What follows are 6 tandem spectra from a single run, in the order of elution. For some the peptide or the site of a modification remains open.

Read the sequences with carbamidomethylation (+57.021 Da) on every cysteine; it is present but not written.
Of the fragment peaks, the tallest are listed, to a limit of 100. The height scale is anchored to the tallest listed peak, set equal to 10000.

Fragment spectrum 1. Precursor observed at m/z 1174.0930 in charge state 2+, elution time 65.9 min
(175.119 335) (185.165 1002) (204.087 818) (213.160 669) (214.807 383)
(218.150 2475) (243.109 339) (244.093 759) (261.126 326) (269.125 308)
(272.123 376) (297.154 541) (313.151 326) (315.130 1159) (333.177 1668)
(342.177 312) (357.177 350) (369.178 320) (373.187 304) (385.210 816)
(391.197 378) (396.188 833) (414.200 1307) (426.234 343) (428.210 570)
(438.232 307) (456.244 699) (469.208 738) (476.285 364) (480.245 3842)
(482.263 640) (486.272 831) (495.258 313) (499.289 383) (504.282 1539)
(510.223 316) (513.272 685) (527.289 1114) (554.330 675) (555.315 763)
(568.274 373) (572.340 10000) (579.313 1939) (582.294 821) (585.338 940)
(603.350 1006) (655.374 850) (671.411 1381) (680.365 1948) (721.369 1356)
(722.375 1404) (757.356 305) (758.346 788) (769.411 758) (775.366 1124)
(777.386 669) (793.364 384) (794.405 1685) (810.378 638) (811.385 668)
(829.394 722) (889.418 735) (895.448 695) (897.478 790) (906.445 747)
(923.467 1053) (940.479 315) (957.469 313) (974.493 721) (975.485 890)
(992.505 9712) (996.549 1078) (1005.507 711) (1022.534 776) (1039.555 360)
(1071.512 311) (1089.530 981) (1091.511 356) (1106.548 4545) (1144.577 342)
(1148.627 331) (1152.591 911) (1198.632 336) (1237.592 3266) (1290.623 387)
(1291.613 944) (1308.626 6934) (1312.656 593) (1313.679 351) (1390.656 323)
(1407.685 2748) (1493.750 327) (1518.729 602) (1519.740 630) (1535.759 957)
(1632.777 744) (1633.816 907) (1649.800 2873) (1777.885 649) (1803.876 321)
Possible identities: none found

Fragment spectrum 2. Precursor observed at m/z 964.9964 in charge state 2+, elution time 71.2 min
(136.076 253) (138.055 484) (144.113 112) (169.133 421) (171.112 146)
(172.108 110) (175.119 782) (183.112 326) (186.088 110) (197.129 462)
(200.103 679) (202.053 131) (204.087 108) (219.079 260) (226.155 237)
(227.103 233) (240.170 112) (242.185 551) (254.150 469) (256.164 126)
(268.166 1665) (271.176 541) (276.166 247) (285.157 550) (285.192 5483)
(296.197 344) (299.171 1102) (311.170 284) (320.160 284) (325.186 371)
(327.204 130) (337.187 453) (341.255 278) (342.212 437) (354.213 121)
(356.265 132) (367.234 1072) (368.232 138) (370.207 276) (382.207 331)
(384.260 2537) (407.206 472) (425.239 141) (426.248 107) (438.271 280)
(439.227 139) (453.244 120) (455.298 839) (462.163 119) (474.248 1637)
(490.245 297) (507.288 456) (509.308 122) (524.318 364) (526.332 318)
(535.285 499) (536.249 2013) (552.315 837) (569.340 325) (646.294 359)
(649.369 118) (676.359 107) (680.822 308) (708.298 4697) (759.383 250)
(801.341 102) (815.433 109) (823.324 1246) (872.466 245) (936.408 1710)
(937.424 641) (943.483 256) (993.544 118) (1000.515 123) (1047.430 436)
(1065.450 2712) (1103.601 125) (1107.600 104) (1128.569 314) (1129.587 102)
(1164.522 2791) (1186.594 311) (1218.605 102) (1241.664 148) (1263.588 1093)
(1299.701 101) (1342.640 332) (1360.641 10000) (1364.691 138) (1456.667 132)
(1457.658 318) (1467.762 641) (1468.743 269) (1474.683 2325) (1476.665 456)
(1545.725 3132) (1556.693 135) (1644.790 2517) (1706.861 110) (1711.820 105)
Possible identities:
1) IK[Carbamyl]VANPVVELDGDEMTR	good, 90%
Precursor error: +5.7 ppm; Matched intensity: 76%
Annotation: y_1+ = 175.12 | y_2+ = 276.17 | y_3+ = 407.21 | y_4+ = 536.25 | y_6+ = 708.30 | y_7+ = 823.32 | y_8+ = 936.41 | y_9+ = 1065.45 | y_10+ = 1164.52 | y_11+ = 1263.59 | y_12+ = 1360.64 | y_12++ = 680.82 | y_13+ = 1474.68 | y_14+ = 1545.73 | y_15+ = 1644.79 | b_2+ = 285.19 | b_3+ = 384.26 | b_4+ = 455.30 | b_5+ = 569.34 | y_12-H2O+ = 1342.64 | y_13-H2O+ = 1456.67 | y_13-NH3+ = 1457.66 | b_2-NH3+ = 268.17 | b_3-NH3+ = 367.23 | b_4-NH3+ = 438.27 | b_5-NH3+ = 552.32 | b_6-NH3+ = 649.37 | a_3+ = 356.27 | internal PV-CO = 169.13 | internal VA = 171.11 | internal AN = 186.09 | internal PV = 197.13 | internal K[Carbamyl]V = 271.18 | internal VAN = 285.16 | internal PVV = 296.20 | internal NPV = 311.17 | internal K[Carbamyl]VA = 342.21 | internal VANP = 382.21 | internal PVVE = 425.24

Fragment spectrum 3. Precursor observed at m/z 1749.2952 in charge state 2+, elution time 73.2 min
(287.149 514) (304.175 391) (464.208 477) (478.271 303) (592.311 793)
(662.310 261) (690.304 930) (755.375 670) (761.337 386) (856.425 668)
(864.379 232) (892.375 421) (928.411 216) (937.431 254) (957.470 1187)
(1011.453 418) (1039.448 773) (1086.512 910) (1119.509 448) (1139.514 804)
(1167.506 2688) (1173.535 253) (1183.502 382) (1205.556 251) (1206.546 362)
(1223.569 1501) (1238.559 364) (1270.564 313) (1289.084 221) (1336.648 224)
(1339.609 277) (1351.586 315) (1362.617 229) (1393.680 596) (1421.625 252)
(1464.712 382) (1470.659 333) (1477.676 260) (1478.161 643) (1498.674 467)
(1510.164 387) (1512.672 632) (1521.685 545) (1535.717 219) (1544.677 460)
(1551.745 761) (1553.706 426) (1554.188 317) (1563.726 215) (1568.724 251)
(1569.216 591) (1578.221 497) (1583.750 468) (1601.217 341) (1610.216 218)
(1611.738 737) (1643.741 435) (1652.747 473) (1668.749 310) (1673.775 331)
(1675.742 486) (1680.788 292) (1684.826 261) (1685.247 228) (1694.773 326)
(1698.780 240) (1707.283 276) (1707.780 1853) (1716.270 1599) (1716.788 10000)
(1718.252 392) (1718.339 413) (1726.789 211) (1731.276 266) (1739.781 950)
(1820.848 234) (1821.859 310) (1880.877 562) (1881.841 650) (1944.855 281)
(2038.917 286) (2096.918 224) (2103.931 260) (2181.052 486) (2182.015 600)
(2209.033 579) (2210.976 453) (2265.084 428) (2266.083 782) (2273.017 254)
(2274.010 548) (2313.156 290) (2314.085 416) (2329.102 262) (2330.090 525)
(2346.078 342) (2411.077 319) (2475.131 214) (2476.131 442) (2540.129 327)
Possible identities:
1) FRCPEAMFQPSFLGM[Oxidation]ESAGIHETTYNSIMK selected as M+2	firm, 99%
Matched intensity: 46%
Annotation: y_4+ = 478.27 | y_5+ = 592.31 | y_6+ = 755.38 | y_7+ = 856.43 | y_8+ = 957.47 | y_9+ = 1086.51 | y_10+ = 1223.57 | y_11+ = 1336.65 | y_12+ = 1393.68 | y_13+ = 1464.71 | y_14+ = 1551.75 | y_15+ = 1680.79 | y_21+ = 2329.10 | b_2+ = 304.18 | b_3+ = 464.21 | b_5+ = 690.30 | b_6+ = 761.34 | b_7+ = 892.38 | b_8+ = 1039.45 | b_9+ = 1167.51 | b_11+ = 1351.59 | b_12+ = 1498.67 | b_13+ = 1611.74 | b_14+ = 1668.75 | b_16+ = 1944.86 | b_20+ = 2273.02 | b_21++ = 1205.56 | y_10-NH3+ = 1206.55 | y_17-CH4SO+ = 1820.85 | y_21-CH4SO+ = 2265.08 | b_2-NH3+ = 287.15 | b_18-CH4SO+ = 2038.92 | b_21-CH4SO+ = 2346.08 | b_22-CH4SO+ = 2475.13 | b_24-NH3++ = 1362.62 | b_27-NH3++ = 1544.68 | b_28-NH3++ = 1601.22 | a_5+ = 662.31 | a_7+ = 864.38 | a_8+ = 1011.45 | a_9+ = 1139.51 | a_12+ = 1470.66 | a_13+ = 1583.75 | p-NH3++ = 1739.78 | y_17-CH4SO+ 13C = 1821.86 | y_21-CH4SO+ 13C = 2266.08 | b_20+ 13C = 2274.01 | y_21+ 13C = 2330.09 | b_22-CH4SO+ 13C = 2476.13

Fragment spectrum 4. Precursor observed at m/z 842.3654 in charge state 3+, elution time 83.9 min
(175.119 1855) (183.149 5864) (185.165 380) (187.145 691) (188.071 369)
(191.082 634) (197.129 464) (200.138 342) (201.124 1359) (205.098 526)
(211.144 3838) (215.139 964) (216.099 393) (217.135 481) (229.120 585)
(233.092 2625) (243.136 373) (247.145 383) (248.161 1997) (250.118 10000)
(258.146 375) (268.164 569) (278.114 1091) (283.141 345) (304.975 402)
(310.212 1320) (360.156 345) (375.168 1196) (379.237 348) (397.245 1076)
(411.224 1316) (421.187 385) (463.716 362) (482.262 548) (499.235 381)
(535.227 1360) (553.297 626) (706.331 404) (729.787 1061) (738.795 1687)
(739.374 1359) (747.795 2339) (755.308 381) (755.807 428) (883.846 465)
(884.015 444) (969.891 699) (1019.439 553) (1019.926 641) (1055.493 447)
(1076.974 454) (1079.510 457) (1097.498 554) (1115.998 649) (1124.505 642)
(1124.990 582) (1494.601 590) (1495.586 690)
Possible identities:
1) NYPIVSIEDPFDQDDWAAYTK with a calcium ion in place of two protons (+37.947 Da); the site is not settled	good, 90%
Annotation: y_2+ = 248.16 | y_3+ = 411.22 | y_4+ = 482.26 | y_5+ = 553.30 | y_6+ = 739.37 | y_9+ = 1097.50 | y_12+ = 1494.60 | y_12++ = 747.80 | y_16++ = 969.89 | y_17++ = 1019.44 | y_19++ = 1124.51 | b_2+ = 278.11 | b_3+ = 375.17 | y_12-H2O++ = 738.80 | y_19-NH3++ = 1116.00 | a_2+ = 250.12 | internal PI-CO = 183.15 | internal SI = 201.12 | internal PI = 211.14 | internal IE-CO = 215.14 | internal IE = 243.14 | internal PIV = 310.21 | internal DPF = 360.16 | internal PIVS = 397.25

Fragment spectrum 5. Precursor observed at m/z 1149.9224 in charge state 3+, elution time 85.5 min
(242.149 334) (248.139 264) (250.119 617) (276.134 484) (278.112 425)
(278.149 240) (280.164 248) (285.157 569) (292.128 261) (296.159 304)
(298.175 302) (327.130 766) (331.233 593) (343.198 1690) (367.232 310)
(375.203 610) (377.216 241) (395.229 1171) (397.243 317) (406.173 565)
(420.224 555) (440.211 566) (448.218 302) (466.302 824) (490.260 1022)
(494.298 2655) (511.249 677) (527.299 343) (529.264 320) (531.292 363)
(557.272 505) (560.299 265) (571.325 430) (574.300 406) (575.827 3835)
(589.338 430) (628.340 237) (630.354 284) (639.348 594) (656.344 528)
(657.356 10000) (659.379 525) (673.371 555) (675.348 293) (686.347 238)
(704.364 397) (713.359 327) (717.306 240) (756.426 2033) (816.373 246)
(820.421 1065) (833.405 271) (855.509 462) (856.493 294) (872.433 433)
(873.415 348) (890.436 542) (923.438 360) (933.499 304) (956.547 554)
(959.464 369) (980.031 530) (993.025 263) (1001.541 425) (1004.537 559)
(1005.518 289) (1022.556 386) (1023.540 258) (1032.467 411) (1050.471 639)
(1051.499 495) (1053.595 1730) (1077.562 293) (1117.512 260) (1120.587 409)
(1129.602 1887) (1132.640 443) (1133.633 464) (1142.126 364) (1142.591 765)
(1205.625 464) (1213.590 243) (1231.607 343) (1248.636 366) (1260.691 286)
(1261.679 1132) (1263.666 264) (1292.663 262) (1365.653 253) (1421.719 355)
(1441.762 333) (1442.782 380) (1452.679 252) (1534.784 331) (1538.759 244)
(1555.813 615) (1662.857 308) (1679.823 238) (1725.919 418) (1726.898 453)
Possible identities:
1) QIQFVDWCPTGFKIGINYQPPTVVPGGDLAK selected as M+2	fair, 65%
2) QIQFVDWCPTGFKIGIN[Deamidated]YQPPTVVPGGDLAK selected as M+1	speculative, 10%
3) QIQ[Deamidated]FVDWCPTGFKIGINYQPPTVVPGGDLAK selected as M+1	speculative, 5%
Deamidation and a 13C precursor both add about 1 Da.
Annotation (first sequence): y_3+ = 331.23 | y_6+ = 560.30 | y_7+ = 657.36 | y_8+ = 756.43 | y_10+ = 956.55 | y_11+ = 1053.60 | y_11++ = 527.30 | y_12++ = 575.83 | y_14+ = 1441.76 | y_15+ = 1555.81 | y_17+ = 1725.92 | y_28++ = 1538.76 | b_2+ = 242.15 | y_7-H2O+ = 639.35 | y_12-H2O+ = 1132.64 | y_12-NH3+ = 1133.63 | y_13-H2O+ = 1260.69 | y_13-NH3+ = 1261.68 | b_6-H2O+ = 713.36 | internal PPT-H2O = 278.15 | internal PTV-H2O = 280.16 | internal GIN = 285.16 | internal PPT = 296.16 | internal PTV = 298.18 | internal PGGD = 327.13 | internal QFV = 375.20 | internal PPTV = 395.23 | internal PTVV = 397.24 | internal NYQ = 406.17 | internal PGGDL = 440.21 | internal GINY = 448.22 | internal PPTVV = 494.30 | internal PGGDLA = 511.25 | internal PTGFK = 531.29

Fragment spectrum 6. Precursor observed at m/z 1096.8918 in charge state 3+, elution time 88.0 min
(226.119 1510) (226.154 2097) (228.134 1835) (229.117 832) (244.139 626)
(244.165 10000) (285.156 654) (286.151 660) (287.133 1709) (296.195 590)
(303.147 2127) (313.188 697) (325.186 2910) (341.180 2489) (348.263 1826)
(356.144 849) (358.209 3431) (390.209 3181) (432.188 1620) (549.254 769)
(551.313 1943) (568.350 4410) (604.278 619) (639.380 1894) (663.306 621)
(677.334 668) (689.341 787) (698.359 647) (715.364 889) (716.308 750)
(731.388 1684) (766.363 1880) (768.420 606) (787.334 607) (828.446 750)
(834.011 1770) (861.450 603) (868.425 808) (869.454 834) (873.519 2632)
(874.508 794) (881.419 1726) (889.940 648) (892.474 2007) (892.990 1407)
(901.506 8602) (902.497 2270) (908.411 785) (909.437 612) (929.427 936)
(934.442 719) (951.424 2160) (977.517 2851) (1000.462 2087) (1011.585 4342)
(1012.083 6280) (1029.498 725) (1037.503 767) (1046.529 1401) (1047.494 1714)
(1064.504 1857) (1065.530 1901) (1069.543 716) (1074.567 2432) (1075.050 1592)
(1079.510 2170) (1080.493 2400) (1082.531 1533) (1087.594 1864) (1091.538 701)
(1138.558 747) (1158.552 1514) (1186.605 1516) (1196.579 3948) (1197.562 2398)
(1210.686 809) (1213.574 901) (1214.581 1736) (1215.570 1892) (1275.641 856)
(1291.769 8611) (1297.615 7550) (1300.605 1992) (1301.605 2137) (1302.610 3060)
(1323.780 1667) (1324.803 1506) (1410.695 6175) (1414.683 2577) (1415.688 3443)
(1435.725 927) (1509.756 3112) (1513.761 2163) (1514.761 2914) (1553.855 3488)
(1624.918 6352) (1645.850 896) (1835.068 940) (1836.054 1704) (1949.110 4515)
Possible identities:
1) M[Oxidation]KETAENYVGQPVKNAVITVPAYFNDSQR selected as M+3	tentative, 60%
2) M[Oxidation]KETAENYVGQPVKN[Deamidated]AVITVPAYFNDSQR selected as M+2	speculative, 5%
Deamidation and a 13C precursor both add about 1 Da.
Annotation (first sequence): y_3+ = 390.21 | y_6+ = 766.36 | y_7+ = 929.43 | y_8+ = 1000.46 | y_9++ = 549.25 | y_10+ = 1196.58 | y_11+ = 1297.62 | y_12+ = 1410.70 | y_13+ = 1509.76 | y_2-NH3+ = 286.15 | y_9-H2O+ = 1079.51 | y_9-NH3+ = 1080.49 | b_3-CH4SO+ = 341.18

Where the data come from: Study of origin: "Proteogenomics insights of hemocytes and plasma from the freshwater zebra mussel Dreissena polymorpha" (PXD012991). The sample derives from Dreissena polymorpha. The peptides come from proteins digested with trypsin. The peptides were measured on Q Exactive.